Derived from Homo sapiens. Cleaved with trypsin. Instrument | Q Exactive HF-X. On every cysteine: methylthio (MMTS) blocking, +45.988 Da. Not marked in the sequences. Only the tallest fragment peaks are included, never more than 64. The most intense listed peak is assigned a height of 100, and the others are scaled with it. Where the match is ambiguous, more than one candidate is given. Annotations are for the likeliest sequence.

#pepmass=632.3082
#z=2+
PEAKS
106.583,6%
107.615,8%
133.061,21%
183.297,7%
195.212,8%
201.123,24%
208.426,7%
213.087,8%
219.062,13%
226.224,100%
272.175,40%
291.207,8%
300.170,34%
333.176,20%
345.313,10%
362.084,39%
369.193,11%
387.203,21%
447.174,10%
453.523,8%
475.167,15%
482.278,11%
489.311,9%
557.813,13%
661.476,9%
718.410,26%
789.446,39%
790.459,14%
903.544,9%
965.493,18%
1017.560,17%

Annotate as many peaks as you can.
y7 718.410 | y8 789.446 | y10 1017.560 | y11++ 557.813 | b3 362.084 | b4 475.167 | a2 219.062 | a4 447.174

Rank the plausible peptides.
CPDIATQLAGTK (99%)

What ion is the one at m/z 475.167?
m/z 475.167 is due to b4, that is, the first 4 residues (CPDI), charge 1+.